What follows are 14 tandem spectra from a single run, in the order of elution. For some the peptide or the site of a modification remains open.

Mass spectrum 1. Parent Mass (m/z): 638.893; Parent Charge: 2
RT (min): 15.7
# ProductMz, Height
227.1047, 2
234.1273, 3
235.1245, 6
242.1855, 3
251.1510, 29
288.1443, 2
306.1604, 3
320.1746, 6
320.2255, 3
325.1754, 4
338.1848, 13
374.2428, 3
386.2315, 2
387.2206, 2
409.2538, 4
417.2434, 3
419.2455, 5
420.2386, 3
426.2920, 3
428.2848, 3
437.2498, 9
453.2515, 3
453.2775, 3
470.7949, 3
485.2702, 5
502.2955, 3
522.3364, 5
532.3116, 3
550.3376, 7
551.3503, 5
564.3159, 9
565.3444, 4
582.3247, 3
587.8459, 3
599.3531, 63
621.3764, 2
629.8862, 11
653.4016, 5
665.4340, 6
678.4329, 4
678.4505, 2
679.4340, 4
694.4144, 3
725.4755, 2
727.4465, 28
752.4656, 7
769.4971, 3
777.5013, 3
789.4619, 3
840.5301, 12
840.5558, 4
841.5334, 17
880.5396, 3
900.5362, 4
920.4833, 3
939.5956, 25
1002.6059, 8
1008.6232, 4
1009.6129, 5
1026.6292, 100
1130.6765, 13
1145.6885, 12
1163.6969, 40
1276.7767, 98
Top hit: LHSVLKPQVQK
Confidence: high, 99%
Bonds covered: 10 of 10
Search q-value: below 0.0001
Species: Homo sapiens
Ions assigned: 242.1855 = internal-LK, 251.1510 = b2+, 320.1746 = b3-H2O+, 338.1848 = b3+, 374.2428 = y3+, 409.2538 = a4+, 419.2455 = b4-H2O+, 428.2848 = internal-SVLK, 437.2498 = b4+, 485.2702 = y4-NH3+, 502.2955 = y4+, 550.3376 = b5+, 582.3247 = y5-NH3+, 599.3531 = y5+, 629.8862 = p-H2O++, 678.4329 = b6+, 727.4465 = y6+, 840.5301 = y7+, 939.5956 = y8+, 1002.6059 = b9+, 1008.6232 = y9-H2O+, 1009.6129 = y9-NH3+, 1026.6292 = y9+, 1130.6765 = b10+, 1145.6885 = y10-H2O+, 1163.6969 = y10+, 1276.7767 = p+

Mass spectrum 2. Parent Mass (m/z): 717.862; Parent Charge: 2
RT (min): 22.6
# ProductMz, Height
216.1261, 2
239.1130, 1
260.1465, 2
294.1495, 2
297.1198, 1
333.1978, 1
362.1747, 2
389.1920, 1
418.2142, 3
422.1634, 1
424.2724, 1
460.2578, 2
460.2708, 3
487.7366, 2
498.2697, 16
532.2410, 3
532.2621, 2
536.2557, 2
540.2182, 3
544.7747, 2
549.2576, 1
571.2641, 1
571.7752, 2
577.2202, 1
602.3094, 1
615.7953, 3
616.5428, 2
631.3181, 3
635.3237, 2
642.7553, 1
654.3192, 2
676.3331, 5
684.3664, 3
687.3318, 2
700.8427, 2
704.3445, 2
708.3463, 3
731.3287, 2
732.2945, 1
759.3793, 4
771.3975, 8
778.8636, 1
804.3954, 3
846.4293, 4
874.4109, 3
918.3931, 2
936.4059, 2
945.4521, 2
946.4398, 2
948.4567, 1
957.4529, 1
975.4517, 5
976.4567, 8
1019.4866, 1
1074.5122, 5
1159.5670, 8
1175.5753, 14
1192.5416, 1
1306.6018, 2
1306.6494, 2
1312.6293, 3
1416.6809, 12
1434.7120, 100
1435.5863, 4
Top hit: KMTVTDQVNC[Propionamide]PK
Confidence: high, 99%
Bonds covered: 9 of 11
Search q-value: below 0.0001
Species: Homo sapiens
Ions assigned: 260.1465 = b2+, 333.1978 = a3+, 418.2142 = y3+, 460.2578 = b4+, 532.2621 = y4+, 631.3181 = y5+, 676.3331 = b6+, 759.3793 = y6+, 804.3954 = b7+, 874.4109 = y7+, 957.4529 = y8-H2O+, 975.4517 = y8+, 1074.5122 = y9+, 1175.5753 = y10+, 1306.6018 = y11+, 1434.7120 = p+

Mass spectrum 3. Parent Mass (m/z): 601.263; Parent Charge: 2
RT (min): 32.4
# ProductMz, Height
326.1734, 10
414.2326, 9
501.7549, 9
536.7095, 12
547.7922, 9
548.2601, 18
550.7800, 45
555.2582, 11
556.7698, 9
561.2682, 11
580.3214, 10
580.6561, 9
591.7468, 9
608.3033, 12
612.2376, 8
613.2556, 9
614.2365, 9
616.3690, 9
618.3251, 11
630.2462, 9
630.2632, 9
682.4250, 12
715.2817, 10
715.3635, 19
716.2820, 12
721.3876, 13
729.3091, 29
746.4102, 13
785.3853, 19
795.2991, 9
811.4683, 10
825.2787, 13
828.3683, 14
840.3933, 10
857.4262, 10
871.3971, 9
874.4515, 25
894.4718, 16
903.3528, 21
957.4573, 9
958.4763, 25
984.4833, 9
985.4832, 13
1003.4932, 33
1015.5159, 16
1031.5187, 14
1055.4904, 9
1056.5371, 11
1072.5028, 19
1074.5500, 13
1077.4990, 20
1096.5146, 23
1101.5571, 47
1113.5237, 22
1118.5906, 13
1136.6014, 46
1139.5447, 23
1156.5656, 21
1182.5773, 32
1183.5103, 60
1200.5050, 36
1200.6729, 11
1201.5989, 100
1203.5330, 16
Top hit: QGLC[Propionamide]C[Propionamide]SFC[Propionamide]K
Confidence: fairly high, 90%
Bonds covered: 3 of 8
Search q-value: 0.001
Species: Homo sapiens
Ions assigned: 555.2582 = y4+, 630.2462 = b5-NH3+, 716.2820 = b6-H2O+, 729.3091 = y5+, 903.3528 = y6+

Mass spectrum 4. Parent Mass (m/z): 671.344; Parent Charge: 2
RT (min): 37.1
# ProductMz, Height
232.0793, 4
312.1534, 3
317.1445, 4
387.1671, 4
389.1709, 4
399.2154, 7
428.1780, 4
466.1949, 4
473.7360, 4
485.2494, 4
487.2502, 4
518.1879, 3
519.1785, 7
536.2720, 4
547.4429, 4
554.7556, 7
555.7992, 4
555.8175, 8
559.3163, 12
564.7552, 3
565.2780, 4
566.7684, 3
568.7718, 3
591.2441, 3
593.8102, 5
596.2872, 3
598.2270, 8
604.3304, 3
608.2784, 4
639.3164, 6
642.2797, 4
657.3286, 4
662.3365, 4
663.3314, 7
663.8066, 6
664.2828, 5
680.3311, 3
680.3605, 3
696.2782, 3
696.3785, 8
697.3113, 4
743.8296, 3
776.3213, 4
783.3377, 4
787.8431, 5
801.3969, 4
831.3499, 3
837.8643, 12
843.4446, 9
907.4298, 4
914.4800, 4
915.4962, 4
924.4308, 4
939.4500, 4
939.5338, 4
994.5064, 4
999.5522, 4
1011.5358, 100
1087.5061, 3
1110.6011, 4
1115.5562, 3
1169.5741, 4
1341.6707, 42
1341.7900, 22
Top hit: GC[Propionamide]VPAFHGVVER
Confidence: high, 99%
Bonds covered: 7 of 11
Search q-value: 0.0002
Species: Homo sapiens
Ions assigned: 555.7992 = y10++, 559.3163 = y5+, 662.3365 = p-H2O++, 696.3785 = y6+, 843.4446 = y7+, 914.4800 = y8+, 939.4500 = b9+, 994.5064 = y9-NH3+, 1011.5358 = y9+, 1110.6011 = y10+, 1341.6707 = p+

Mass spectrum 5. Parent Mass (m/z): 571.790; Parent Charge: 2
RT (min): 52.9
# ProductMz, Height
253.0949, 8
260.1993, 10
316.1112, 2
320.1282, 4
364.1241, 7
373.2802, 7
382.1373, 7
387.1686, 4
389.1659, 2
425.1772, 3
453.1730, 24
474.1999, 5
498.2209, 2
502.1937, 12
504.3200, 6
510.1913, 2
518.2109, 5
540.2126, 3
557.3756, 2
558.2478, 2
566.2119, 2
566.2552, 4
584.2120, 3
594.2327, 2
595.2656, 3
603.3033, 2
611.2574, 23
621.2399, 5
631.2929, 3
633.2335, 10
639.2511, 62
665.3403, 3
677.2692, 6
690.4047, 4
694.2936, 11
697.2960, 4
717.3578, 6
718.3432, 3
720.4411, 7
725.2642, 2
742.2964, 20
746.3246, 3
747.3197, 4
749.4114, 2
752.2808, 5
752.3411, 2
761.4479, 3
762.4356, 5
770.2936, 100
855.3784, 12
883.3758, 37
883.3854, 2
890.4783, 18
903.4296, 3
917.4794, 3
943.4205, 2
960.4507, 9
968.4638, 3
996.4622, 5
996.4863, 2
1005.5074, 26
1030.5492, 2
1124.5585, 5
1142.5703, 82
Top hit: HDEAWMILK
Confidence: high, 99%
Bonds covered: 8 of 8
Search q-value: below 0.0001
Ions assigned: 253.0949 = b2+, 260.1993 = y2+, 316.1112 = internal-DEA, 320.1282 = b5++, 364.1241 = b3-H2O+, 373.2802 = y3+, 382.1373 = b3+, 387.1686 = internal-EAW, 389.1659 = internal-AWM, 425.1772 = a4+, 453.1730 = b4+, 502.1937 = internal-DEAW, 504.3200 = y4+, 518.2109 = internal-EAWM, 611.2574 = a5+, 621.2399 = b5-H2O+, 639.2511 = b5+, 690.4047 = y5+, 742.2964 = a6+, 752.2808 = b6-H2O+, 761.4479 = y6+, 770.2936 = b6+, 855.3784 = a7+, 883.3758 = b7+, 890.4783 = y7+, 968.4638 = a8+, 996.4622 = b8+, 1005.5074 = y8+, 1142.5703 = p+

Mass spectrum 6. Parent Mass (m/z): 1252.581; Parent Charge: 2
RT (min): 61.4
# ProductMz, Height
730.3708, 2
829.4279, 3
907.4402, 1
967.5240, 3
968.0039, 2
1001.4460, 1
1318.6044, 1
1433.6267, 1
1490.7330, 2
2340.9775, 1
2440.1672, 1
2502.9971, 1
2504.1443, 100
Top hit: C[Propionamide]PVM[Oxidation]LVVGDNAPAEDGVVEC[Propionamide]NSK
Confidence: low, 60%
Ions assigned: 730.3708 = b6+, 829.4279 = b7+, 1318.6044 = y12+, 2340.9775 = b22-NH3+, 2504.1443 = p+

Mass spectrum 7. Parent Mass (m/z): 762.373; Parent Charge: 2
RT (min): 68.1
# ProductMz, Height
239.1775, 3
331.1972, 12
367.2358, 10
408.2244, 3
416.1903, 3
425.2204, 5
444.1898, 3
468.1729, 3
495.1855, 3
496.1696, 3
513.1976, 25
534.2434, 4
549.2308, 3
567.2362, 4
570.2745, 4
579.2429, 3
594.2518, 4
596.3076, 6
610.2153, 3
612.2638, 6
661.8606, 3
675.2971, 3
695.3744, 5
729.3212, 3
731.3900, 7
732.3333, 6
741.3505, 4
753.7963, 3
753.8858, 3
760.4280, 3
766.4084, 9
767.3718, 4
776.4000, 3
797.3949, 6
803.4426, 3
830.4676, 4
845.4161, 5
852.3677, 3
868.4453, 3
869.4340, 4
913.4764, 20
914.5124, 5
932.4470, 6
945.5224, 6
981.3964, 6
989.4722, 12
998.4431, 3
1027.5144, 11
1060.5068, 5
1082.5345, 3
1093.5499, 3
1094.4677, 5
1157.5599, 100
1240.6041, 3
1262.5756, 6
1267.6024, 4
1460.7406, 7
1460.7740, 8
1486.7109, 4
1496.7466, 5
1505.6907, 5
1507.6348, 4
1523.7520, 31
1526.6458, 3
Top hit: DSM[Oxidation]M[Oxidation]IEELLVPSK
Confidence: fairly high, 90%
Bonds covered: 4 of 12
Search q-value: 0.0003
Species: Homo sapiens
Ions assigned: 331.1972 = y3+, 610.2153 = b5+, 914.5124 = y8+, 981.3964 = b8+, 1094.4677 = b9+

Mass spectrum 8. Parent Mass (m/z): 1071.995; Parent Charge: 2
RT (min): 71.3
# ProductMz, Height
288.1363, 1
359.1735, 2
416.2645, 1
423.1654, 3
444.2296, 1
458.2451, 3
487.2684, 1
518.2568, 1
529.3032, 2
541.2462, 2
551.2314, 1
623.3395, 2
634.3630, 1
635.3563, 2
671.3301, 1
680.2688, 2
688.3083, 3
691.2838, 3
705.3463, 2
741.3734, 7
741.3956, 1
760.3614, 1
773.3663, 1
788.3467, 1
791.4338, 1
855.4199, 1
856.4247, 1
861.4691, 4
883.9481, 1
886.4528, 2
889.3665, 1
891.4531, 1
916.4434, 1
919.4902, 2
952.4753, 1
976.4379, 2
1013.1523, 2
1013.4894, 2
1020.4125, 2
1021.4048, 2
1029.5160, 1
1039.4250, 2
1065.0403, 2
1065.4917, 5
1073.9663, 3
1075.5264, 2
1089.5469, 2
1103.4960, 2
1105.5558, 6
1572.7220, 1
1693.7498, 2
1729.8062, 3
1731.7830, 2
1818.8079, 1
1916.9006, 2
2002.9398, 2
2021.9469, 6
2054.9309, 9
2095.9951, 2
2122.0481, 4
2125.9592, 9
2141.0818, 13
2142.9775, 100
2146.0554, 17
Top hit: MYGAQEDGSVGEGDLSC[Propionamide]ILK
Confidence: fairly high, 90%
Bonds covered: 6 of 19
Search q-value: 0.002
Species: Homo sapiens
Ions assigned: 423.1654 = b4+, 551.2314 = b5+, 634.3630 = y5+, 680.2688 = b6+, 919.4902 = y8+, 1020.4125 = b10-H2O+, 1021.4048 = b10-NH3+, 1105.5558 = y10+, 2142.9775 = p+
Probably co-isolated: C[Propionamide]IAVGESDGSIWNPDGIDPK, charge 2, m/z 1072.49; its peaks: 288.1363 = b2+, 359.1735 = b3+, 458.2451 = b4+, 741.3734 = y7+, 855.4199 = y8+, 1103.4960 = b11+

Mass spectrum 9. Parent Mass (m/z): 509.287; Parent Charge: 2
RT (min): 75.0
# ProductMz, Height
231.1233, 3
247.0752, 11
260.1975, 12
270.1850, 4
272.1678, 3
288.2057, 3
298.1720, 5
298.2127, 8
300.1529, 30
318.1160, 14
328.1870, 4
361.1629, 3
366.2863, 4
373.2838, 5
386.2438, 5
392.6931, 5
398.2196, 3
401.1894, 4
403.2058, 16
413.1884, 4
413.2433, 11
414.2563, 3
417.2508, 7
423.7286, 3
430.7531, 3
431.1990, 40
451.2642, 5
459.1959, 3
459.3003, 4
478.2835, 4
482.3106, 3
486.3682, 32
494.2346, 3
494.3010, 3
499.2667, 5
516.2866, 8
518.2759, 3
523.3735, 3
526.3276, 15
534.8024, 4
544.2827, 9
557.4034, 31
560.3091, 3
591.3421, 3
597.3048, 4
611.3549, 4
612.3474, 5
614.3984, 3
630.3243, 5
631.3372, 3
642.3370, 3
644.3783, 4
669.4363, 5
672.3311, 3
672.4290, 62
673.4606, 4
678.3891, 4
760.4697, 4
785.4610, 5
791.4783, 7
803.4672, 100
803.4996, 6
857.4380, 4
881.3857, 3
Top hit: DVMDALILK
Confidence: high, 99%
Bonds covered: 6 of 8
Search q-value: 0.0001
Species: Homo sapiens
Ions assigned: 247.0752 = internal-MD, 260.1975 = y2+, 298.2127 = internal-ALI, 373.2838 = y3+, 413.2433 = internal-DALI, 431.1990 = internal-MDAL, 486.3682 = y4+, 557.4034 = y5+, 672.4290 = y6+, 785.4610 = y7-H2O+, 803.4672 = y7+

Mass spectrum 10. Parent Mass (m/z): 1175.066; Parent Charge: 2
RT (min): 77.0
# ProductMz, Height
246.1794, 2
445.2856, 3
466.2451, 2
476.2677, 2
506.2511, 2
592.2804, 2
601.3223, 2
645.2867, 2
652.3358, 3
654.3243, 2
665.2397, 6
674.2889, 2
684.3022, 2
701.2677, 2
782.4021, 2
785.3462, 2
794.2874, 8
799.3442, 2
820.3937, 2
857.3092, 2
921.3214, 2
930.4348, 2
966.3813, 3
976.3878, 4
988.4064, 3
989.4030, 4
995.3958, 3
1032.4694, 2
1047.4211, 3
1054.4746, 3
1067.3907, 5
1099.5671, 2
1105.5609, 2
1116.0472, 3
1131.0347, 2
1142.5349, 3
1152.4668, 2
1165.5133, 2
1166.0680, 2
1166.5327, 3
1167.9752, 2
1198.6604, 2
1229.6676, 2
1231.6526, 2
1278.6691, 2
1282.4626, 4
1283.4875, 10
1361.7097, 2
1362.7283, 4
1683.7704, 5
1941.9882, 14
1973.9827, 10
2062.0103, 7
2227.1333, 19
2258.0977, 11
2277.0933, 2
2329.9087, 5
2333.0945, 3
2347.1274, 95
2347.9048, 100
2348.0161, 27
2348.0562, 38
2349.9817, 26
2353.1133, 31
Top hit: TDDEEDLGIYVGEVNPNSIAAK
Confidence: low, 60%
Ions assigned: 857.3092 = b8-H2O+, 988.4064 = b9+, 989.4030 = b9+ iso1, 1099.5671 = y11+, 1166.0680 = p-H2O++, 1166.5327 = p-NH3++, 1198.6604 = y12+, 1361.7097 = y13+

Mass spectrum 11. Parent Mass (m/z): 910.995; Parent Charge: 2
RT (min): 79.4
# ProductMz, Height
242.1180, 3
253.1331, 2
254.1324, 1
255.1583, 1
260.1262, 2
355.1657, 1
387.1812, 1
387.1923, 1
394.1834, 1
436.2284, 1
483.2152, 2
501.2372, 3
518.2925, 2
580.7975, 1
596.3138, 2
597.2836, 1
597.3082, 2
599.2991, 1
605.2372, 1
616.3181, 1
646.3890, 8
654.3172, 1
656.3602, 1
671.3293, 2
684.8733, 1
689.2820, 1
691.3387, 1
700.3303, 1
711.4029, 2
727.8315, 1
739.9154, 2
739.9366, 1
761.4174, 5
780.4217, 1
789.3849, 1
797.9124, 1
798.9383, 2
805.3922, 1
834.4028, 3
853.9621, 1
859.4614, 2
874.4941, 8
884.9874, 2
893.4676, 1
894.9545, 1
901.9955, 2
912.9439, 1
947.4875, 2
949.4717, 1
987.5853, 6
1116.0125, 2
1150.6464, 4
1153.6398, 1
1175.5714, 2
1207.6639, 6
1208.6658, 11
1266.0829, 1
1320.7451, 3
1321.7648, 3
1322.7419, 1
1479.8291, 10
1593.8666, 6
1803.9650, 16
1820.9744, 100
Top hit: NLDGTLGYLLDKETLR
Confidence: high, 99%
Bonds covered: 12 of 15
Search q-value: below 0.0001
Species: Homo sapiens
Ions assigned: 483.2152 = b5-H2O+, 501.2372 = b5+, 518.2925 = y4+, 596.3138 = b6-H2O+, 597.2836 = b6-NH3+, 646.3890 = y5+, 654.3172 = b7-NH3+, 671.3293 = b7+, 711.4029 = y12++, 739.9154 = y13++, 761.4174 = y6+, 834.4028 = b8+, 853.9621 = y15++, 874.4941 = y7+, 901.9955 = p-H2O++, 947.4875 = b9+, 987.5853 = y8+, 1150.6464 = y9+, 1175.5714 = b11+, 1207.6639 = y10+, 1320.7451 = y11+, 1593.8666 = y14+, 1820.9744 = p+

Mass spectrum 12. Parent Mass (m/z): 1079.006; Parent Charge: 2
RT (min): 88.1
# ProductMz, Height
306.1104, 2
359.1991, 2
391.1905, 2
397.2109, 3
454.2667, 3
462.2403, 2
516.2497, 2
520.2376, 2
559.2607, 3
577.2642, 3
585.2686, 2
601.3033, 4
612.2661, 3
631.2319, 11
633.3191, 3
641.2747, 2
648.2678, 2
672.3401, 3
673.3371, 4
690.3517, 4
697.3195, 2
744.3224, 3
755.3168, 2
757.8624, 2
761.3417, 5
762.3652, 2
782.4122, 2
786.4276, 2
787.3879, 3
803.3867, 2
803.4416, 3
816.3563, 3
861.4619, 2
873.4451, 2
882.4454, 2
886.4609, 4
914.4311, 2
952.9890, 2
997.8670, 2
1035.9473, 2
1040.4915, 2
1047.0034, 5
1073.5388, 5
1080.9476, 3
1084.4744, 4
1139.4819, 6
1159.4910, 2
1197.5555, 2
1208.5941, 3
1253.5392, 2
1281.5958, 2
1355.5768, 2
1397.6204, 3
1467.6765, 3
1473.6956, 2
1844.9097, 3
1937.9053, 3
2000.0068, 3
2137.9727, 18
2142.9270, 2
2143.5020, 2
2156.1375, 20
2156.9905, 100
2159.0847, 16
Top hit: AM[Oxidation]SIASILTNTM[Oxidation]EELEESR
Confidence: fairly high, 90%
Bonds covered: 10 of 18
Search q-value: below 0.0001
Species: Homo sapiens
Ions assigned: 306.1104 = b3+, 391.1905 = y3+, 520.2376 = y4+, 559.2607 = b6-H2O+, 577.2642 = b6+, 633.3191 = y5+, 672.3401 = b7-H2O+, 690.3517 = b7+, 762.3652 = y6+, 803.4416 = b8+, 886.4609 = b9-H2O+, 1047.0034 = p-CH4SO++, 1139.4819 = y9+, 1253.5392 = y10+, 1467.6765 = y12+

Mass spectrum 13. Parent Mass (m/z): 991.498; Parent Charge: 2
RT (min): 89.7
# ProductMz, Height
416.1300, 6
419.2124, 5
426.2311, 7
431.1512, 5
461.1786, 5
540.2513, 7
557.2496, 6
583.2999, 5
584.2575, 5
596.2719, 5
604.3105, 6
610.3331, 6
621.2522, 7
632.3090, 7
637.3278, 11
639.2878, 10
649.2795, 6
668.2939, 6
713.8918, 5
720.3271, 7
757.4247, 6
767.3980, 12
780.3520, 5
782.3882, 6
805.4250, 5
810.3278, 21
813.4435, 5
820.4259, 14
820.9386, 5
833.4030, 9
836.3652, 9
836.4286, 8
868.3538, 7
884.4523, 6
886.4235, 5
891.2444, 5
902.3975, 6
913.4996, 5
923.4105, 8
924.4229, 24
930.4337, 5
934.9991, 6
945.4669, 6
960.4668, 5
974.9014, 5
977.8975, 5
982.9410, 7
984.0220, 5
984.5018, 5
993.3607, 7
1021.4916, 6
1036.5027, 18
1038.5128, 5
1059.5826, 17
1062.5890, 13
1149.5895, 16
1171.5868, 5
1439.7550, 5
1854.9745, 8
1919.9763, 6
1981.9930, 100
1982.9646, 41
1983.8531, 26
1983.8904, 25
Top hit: TGSDLM[Oxidation]VLLLLGDESM[Oxidation]QK
Confidence: fairly high, 90%
Bonds covered: 6 of 17
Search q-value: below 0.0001
Species: Homo sapiens
Ions assigned: 621.2522 = b6+, 720.3271 = b7+, 810.3278 = y7+, 833.4030 = b8+, 923.4105 = y8+, 1036.5027 = y9+, 1059.5826 = b10+, 1149.5895 = y10+, 1981.9930 = p+

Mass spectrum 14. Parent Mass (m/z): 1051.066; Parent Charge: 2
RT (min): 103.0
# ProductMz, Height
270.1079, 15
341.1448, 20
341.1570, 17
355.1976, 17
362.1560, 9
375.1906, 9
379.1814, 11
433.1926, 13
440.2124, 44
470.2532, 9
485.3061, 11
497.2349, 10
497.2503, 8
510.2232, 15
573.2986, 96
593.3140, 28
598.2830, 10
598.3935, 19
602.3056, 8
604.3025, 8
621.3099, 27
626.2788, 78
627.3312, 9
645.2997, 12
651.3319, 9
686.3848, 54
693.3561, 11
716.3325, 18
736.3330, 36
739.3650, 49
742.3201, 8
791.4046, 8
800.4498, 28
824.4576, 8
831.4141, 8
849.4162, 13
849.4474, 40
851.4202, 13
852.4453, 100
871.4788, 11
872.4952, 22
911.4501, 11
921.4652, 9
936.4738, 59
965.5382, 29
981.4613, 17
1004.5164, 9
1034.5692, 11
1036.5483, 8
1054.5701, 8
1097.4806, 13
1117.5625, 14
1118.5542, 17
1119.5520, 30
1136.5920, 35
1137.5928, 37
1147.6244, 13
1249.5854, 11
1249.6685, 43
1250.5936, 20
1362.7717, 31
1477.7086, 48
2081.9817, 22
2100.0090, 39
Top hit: SAGVQQPALLRDRSLGSAM[Oxidation]K
Confidence: low, 60%
Ions assigned: 604.3025 = y6-H2O+, 739.3650 = b8+, 824.4576 = a9+, 852.4453 = b9+, 965.5382 = b10+, 1118.5542 = y10-H2O+, 1119.5520 = y10-NH3+, 1136.5920 = y10+, 1137.5928 = y10+ iso1, 1249.6685 = y11+, 1362.7717 = y12+

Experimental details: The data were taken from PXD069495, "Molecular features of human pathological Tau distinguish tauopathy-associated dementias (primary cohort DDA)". The sample was obtained from Homo sapiens. The sample: material: cerebral cortex; clinical group: chronic traumatic encephalopathy; extract: sarkosyl-insoluble fraction. Protein cleavage by trypsin. The spectra were recorded on timsTOF Pro.